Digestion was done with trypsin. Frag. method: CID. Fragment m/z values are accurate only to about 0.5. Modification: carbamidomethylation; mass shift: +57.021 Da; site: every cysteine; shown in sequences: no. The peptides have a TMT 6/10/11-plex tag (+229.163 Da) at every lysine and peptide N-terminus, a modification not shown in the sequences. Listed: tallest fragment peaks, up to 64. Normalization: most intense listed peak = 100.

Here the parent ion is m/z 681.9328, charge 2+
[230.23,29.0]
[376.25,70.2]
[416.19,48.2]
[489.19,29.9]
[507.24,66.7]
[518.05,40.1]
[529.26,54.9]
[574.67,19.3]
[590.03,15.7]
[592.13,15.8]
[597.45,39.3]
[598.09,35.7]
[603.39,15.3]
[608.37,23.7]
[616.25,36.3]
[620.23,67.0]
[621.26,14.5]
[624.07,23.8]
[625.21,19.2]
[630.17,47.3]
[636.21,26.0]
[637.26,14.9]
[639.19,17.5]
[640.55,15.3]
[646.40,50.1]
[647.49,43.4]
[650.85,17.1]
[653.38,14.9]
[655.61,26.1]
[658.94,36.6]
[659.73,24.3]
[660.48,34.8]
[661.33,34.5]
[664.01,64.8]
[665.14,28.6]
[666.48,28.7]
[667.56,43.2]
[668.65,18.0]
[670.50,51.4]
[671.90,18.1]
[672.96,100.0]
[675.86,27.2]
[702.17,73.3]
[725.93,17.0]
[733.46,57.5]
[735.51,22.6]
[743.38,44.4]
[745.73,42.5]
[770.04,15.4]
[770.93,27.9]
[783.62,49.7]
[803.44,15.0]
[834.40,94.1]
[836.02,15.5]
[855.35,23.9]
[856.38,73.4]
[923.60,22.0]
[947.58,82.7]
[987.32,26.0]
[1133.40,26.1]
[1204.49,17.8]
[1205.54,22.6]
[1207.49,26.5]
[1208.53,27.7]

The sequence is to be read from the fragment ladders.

Precursor m/z 681.9328, charge 2+, neutral mass 1361.851 Da.

y ladder, read from the C-terminal end, beginning with water plus a proton (19.018):
y1 376.25: +357.23 = K(+229.16)
y2 507.24: +130.99 = M
y3 620.23: +112.99 = L/I
y4 733.46: +113.23 = L/I
y5 834.40: +100.94 = T
y6 947.58: +113.18 = L/I
MH+ minus the last y ion: 415.28 = W with the terminal +229.16

Starting from a proton (1.007), the b series reads from the N-terminus:
b1 416.19: +415.18 = W with the terminal +229.16
b2 529.26: +113.07 = L/I
b3 630.17: +100.91 = T
b4 743.38: +113.21 = L/I
b5 856.38: +113.00 = L/I
From the last b ion to the whole peptide (MH+, less water): 488.47 = a gap, perhaps K(+229.16) + M

WITLLMK is the matched peptide, and its calculated mass is 1361.851 Da. The masses do not tell L from I, so that choice is not read from the ladders.

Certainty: firm, 99%
Peak identities:
y1	376.25
y2	507.24
y3	620.23
y4	733.46
y5	834.40
y6	947.58
b1	416.19
b2	529.26
b3	630.17
b4	743.38
b5	856.38
y2-18	489.19
y3-17	603.39
prec-18^2	672.96
y3 iso1	621.26